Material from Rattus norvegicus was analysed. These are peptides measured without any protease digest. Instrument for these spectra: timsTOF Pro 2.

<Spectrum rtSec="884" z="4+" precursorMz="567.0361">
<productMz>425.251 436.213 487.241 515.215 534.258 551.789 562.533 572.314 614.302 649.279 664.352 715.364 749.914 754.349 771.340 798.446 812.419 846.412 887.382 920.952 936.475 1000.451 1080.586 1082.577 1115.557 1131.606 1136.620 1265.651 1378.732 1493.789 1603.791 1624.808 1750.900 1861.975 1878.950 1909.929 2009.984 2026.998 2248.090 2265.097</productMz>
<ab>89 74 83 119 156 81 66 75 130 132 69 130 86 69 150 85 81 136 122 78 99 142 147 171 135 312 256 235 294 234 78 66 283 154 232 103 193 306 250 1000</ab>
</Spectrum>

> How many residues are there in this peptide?
Residues: 19.

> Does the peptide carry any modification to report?
None.

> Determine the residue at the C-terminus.
Histidine (H).

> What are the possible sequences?
THFEKEDLEGHRTLFIGVH
Posterior probability: 99%

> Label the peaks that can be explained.
y_4 425.251, b_4 515.215, internal FEKE 534.258, precursor-H2O^4+ 562.533, y_5 572.314, b_15^3+ 614.302, b_6-H2O 754.349, b_7 887.382, b_15^2+ 920.952, b_8 1000.451, y_18^2+ 1082.577, y_10 1136.620, y_11 1265.651, y_12 1378.732, y_13 1493.789, y_15 1750.900, y_16-H2O 1861.975, y_17-NH3 2009.984, y_17 2026.998, precursor 2265.097

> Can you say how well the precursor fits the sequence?
That is an error of -8.2 ppm, since the calculated m/z is 567.0407.

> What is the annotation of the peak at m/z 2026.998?
The ion at m/z 2026.998 is y_17, corresponding to the last 17 residues (FEKEDLEGHRTLFIGVH), charge 1+.